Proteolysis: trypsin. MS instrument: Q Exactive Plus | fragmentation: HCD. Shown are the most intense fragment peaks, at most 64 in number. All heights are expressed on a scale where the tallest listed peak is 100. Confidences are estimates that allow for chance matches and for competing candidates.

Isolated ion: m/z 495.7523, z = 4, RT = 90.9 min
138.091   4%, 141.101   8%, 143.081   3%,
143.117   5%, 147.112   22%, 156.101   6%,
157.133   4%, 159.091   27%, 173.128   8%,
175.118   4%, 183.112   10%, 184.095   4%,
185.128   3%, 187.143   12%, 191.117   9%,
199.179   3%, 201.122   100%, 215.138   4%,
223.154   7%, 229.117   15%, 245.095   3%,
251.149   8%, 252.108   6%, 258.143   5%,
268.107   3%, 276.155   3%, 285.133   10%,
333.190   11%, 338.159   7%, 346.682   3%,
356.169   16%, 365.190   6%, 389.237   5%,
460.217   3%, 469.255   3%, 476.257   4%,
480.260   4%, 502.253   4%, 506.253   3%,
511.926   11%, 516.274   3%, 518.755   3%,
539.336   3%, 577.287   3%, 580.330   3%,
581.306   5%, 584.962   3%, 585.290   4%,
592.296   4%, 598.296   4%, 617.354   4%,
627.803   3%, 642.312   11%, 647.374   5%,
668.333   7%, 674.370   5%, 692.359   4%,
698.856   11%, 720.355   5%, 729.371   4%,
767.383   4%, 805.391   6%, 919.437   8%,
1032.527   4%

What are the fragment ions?
147.112: y1; 157.133: int. LA-CO; 159.091: Imm-W; 185.128: int. LA; 201.122: a2; 223.154: int. HL-CO; 229.117: b2; 251.149: int. HL; 252.108: int. NH; 285.133: int. FH; 333.190: y2; 356.169: int. AFH; 365.190: int. HIN; 460.217: y7++; 469.255: int. LAFH; 480.260: y3; 502.253: int. HINH; 511.926: y13+++; 581.306: y4; 585.290: y9++; 642.312: y11++; 668.333: y5; 698.856: y12++; 767.383: y13++; 805.391: y6; 919.437: y7; 1032.527: y8

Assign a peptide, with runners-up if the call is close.
1. DLAFHLGGHINHSTFWK (prob. 0.99)

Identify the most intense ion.
Peak m/z 201.122 -> a2: the first 2 residues (DL), charge 1+, minus CO.

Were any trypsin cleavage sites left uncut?
None were missed.

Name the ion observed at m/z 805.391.
Identity of m/z 805.391: y6 - the last 6 residues (HSTFWK), charge 1+.